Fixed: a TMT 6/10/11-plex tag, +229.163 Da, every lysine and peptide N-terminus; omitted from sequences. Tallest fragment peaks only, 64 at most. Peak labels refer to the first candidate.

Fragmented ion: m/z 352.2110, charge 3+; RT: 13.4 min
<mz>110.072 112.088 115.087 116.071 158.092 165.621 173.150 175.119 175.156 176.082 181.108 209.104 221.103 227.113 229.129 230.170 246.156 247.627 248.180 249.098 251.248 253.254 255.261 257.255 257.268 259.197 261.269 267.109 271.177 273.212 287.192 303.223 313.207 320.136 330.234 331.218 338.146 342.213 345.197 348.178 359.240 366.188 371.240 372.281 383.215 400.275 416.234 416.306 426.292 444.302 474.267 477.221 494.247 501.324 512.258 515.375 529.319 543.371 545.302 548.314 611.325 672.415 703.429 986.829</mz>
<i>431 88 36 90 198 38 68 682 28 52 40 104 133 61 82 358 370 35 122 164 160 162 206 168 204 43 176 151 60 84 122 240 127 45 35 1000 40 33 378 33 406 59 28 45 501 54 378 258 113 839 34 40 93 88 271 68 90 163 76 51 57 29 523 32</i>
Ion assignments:
m/z 175.119: y1+ +R
m/z 246.156: y2+ +A
m/z 383.215: y3+ +H
m/z 512.258: y4+ +E
m/z 611.325: y5+ +V
m/z 331.218: b1+ +T
m/z 444.302: b2+ +L
m/z 543.371: b3+ +V
m/z 672.415: b4+ +E
m/z 158.092: y1-NH3+
m/z 229.129: y2-NH3+
m/z 366.188: y3-NH3+
m/z 494.247: y4-H2O+
m/z 247.627: y4-H2O++
m/z 426.292: b2-H2O+
m/z 303.223: a1+
m/z 416.306: a2+
m/z 515.375: a3+
m/z 181.108: HA-CO internal
m/z 209.104: HA internal
m/z 249.098: EH-H2O internal
m/z 267.109: EH internal
m/z 320.136: EHA-H2O internal
m/z 338.146: EHA internal
m/z 110.072: immonium H
m/z 112.088: immonium R-NH3
m/z 230.170: cleaved tag
Top candidate: TLVEHAR - firm, 99%
Molecular formula: C43[13C]4H80N13[15N]O13
Precursor mass error: -2.1 ppm
Matched intensity: 59%
Cleavages seen: 6 of 6
Protein: Proteasome subunit alpha type (KIW84_066217, A0A9D4WHI6)
Location: 87-93
Species: Pisum sativum
Observed mass: 1053.611 Da
Order not shown by the fragments: none

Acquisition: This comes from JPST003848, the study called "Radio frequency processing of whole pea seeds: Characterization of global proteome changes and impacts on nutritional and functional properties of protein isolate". The origin of the sample is Lathyrus oleraceus subsp. oleraceus. The proteins had been digested by trypsin. Note that the instrument was Q Exactive.